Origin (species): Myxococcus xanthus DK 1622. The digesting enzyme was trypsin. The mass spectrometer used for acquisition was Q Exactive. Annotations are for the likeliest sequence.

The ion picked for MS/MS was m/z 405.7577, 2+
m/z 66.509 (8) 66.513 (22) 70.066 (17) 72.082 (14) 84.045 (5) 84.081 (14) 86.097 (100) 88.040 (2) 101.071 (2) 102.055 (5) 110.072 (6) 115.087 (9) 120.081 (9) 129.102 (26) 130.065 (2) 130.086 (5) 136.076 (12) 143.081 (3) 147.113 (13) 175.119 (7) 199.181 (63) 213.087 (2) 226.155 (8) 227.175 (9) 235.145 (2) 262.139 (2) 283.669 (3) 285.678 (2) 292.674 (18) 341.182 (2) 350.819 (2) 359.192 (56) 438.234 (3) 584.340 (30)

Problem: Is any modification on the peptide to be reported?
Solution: Negative.

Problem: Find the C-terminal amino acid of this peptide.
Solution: K, that is, lysine.

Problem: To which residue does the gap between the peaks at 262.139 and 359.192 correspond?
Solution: Peak-to-peak difference 97.053; matches proline (P), residue mass 97.053.

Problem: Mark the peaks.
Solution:
mz,ion
147.113,y(1) +K
262.139,y(2) +D
359.192,y(3) +P
584.340,y(5) +PK
292.674,y(5)^2
227.175,b(2) +LI
129.102,y(1)-H2O
130.086,y(1)-NH3
341.182,y(3)-H2O
235.145,y(4)-H2O^2
283.669,y(5)-H2O^2
199.181,a(2)
213.087,internal PD
226.155,internal PK
438.234,internal PKPD
70.066,immonium P
84.081,immonium K-NH3
86.097,immonium L/I
88.040,immonium D

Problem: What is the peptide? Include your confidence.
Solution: LIPKPDK - 95%